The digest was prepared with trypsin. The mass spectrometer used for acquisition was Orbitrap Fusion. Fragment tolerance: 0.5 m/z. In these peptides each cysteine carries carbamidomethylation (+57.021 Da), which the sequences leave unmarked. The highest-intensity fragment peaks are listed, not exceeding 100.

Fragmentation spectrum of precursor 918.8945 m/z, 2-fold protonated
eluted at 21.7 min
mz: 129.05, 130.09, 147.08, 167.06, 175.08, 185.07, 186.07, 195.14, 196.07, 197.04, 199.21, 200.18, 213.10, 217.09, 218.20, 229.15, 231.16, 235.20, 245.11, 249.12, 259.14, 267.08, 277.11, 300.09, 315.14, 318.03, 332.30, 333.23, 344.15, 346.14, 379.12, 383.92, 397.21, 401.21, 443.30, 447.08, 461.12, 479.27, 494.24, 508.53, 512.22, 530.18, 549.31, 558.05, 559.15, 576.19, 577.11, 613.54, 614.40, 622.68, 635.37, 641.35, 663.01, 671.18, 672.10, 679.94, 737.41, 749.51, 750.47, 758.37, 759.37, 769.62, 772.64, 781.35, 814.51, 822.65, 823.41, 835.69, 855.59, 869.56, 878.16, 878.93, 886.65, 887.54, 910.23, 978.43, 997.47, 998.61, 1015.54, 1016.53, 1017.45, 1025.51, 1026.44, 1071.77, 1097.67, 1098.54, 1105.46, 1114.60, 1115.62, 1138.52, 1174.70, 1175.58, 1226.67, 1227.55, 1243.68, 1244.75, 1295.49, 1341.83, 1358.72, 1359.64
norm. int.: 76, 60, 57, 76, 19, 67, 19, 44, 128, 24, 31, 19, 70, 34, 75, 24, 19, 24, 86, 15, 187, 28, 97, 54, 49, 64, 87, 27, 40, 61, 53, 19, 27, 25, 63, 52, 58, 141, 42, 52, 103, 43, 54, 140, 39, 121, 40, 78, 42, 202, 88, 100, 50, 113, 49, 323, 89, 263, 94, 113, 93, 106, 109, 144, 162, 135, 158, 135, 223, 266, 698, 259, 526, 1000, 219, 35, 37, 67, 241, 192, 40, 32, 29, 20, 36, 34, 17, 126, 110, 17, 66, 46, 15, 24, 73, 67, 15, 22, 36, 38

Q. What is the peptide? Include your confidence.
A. EM(+15.99)SDDEVEHNRFNAK
Confidence: 99%

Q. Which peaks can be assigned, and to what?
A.
- y1, 147.08
- y2, 218.20
- a2, 249.12
- b2-H2O, 259.14
- b2, 277.11
- y3, 332.30
- b3-H2O, 346.14
- b4 or y4, 479.27
- y8++, 508.53
- y9++, 558.05
- b5-H2O, 576.19
- b5-H2O 13C, 577.11
- y10++, 622.68
- y5, 635.37
- y11++ or b11++, 679.94
- y12++, 737.41
- y6, 749.51
- y6 13C, 750.47
- y13++, 781.35
- y7-NH3, 869.56
- y7, 886.65
- p-H2O++, 910.23
- y8-NH3, 998.61
- y8, 1015.54
- y8 13C, 1016.53
- y9-NH3, 1097.67
- y9, 1114.60
- y9 13C, 1115.62
- y10, 1243.68
- y10 13C, 1244.75

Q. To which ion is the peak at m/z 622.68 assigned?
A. The peak at m/z 622.68 is y10++: the last 10 residues (EVEHNRFNAK), charge 2+.